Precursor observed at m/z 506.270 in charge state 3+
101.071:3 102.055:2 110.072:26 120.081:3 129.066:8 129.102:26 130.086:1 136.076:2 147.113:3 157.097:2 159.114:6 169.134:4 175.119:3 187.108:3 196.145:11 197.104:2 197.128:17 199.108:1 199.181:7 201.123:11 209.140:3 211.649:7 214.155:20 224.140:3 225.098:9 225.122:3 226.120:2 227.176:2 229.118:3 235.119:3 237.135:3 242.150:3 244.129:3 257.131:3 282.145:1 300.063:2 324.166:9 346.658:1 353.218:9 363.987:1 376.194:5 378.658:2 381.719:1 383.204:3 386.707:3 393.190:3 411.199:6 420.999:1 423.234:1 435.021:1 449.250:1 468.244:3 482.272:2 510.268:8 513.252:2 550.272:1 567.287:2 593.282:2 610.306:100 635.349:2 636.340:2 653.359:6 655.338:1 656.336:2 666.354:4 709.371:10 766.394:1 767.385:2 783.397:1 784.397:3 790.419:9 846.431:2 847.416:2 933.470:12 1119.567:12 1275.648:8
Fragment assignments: 175.119 y1, 376.194 y3, 513.252 y4, 257.131 y4 2+, 610.306 y5, 709.371 y6, 846.431 y7, 933.470 y8, 1119.567 y10, 1275.648 y12, 242.150 b2, 593.282 y5-NH3, 224.140 b2-H2O, 225.122 b2-NH3, 282.145 b3-NH3, 468.244 b5-NH3, 653.359 b7-H2O, 790.419 b8-H2O, 101.071 a1, 214.155 a2, 129.102 int. GV-CO, 157.097 int. GV, 159.114 int. VS-CO, 169.134 int. VP-CO, 187.108 int. VS, 197.104 int. SH-CO, 197.128 int. VP, 209.140 int. HV-CO, 225.098 int. SH, 226.120 int. GVS-H2O, 235.119 int. PH, 237.135 int. HV, 244.129 int. GVS, 324.166 int. VSH, 411.199 int. SVSH, 423.234 int. VSHV, 110.072 H immonium
Likeliest peptide: QIGVSVSHVPHSNR (99%)
Mods: none
Elemental formula: C64H105N23O20
Calculated monoisotopic mass: 1515.7906 Da
Explained intensity: 73%
Bonds covered: 9 of 13
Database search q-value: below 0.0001
Taxon: Bacillus subtilis
Measured neutral mass: 1515.788 Da
Residues the ladder does not order: Q1-I2, G3-V4, S5-V6, S12-N13

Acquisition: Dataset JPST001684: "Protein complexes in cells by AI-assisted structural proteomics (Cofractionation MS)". The sample derives from Bacillus subtilis subsp. subtilis str. 168. The study maps protein–protein interactions in Bacillus subtilis by combining in-cell crosslinking MS, co-fractionation MS and AlphaFold-Multimer structure prediction. In this co-fractionation dataset, lysates of cells crosslinked in vivo with DSSO and of untreated cells (three replicates each) were separated by size exclusion chromatography and fractions analysed by label-free LC-MS/MS to compare co-elution profiles. The sample: strain: 168. Peptides were generated by digestion with trypsin. The instrument used was Q Exactive.